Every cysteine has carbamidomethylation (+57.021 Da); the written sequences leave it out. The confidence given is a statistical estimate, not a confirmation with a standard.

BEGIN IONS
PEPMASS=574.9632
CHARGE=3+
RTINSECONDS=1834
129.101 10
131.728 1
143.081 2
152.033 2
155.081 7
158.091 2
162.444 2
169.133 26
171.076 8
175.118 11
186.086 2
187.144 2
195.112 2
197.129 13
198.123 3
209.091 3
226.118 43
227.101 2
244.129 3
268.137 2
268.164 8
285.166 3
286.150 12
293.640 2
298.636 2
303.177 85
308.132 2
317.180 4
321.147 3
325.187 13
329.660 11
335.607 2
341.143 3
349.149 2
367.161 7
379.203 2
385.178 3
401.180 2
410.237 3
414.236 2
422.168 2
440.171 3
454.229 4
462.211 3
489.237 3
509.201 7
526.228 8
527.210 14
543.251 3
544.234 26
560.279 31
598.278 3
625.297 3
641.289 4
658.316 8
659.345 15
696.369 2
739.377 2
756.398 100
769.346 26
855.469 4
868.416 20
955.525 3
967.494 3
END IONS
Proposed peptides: {"DKDGQPQVVPVAADQR": 0.99}
Chemical formula: C72H119N23O26 | Protein match: Tenascin-X (TNXB, P22105) | Protein positions: 1510-1525 | Protein's organism: Homo sapiens | Measured neutral mass: 1721.868 Da
Peak labels: {"143.081": "int. AA", "158.091": "y1-17", "169.133": "int. VP-28", "171.076": "b3-18^2+", "175.118": "y1", "186.086": "int. GQ", "197.129": "int. VP", "226.118": "b2-18", "227.101": "b2-17", "244.129": "b2", "268.164": "int. PVA", "285.166": "y2-18", "286.150": "y2-17", "303.177": "y2", "321.147": "b6^2+", "325.187": "int. PQV", "341.143": "b3-18", "385.178": "b7^2+", "401.180": "y3-17", "454.229": "int. PVAAD", "489.237": "y4", "526.228": "b5-18", "527.210": "b5-17", "543.251": "y5-17", "544.234": "b5", "560.279": "y5", "641.289": "b6", "659.345": "y6", "739.377": "y7-17", "756.398": "y7", "769.346": "b7", "855.469": "y8", "868.416": "b8", "967.494": "b9"}

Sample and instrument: The sample is from Homo sapiens. Recorded for this sample: material: skin, forearm (sun-exposed). The proteins had been digested by trypsin. Run on LTQ Orbitrap Velos.